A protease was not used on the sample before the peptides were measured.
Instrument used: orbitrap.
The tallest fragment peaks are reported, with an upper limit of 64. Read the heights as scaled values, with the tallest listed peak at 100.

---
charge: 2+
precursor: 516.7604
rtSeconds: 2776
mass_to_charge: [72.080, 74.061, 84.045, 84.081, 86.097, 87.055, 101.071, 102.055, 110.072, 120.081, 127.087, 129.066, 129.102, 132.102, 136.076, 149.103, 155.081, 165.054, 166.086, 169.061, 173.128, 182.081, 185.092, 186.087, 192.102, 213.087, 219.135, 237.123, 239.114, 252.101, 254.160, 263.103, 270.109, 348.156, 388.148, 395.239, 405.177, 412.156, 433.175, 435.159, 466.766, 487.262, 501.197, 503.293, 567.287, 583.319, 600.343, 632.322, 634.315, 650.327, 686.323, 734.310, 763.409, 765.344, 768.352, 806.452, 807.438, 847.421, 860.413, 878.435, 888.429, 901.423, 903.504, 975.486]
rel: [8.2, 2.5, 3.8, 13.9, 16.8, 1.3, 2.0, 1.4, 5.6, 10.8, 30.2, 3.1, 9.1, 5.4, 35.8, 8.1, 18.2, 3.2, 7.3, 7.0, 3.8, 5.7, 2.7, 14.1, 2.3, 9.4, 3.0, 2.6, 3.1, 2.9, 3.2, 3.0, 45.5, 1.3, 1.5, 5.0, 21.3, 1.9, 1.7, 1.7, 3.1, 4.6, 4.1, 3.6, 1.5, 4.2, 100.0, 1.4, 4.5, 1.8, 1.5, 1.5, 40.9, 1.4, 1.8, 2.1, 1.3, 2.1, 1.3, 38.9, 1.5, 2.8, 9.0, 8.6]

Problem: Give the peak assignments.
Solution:
- y5, 600.343
- b3, 270.109
- y6, 763.409
- y7, 878.435
- imm. Y, 136.076
- a2, 127.087
- a4, 405.177
- b2, 155.081
- imm. L/I, 86.097
- internal PD, 213.087
- y8, 975.486
- y1, 132.102
- y5-NH3, 583.319
- imm. Q-NH3, 84.045
- y4, 503.293
- internal PR, 254.160
- y2, 219.135
- b3-H2O, 252.101
- b8, 901.423
- internal PD-CO, 185.092
- imm. Q, 101.071
- b4, 433.175
- b6, 686.323

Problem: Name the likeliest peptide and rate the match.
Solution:
1) GPDYPRQSI (99%)

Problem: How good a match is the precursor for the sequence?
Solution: Calc. m/z 516.7591, error +2.6 ppm.

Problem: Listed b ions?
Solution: b2, b3, b4, b6 and b8.

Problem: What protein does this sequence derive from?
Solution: Mothers against decapentaplegic homolog 4 (SMAD4, Q13485), residues 510 to 518.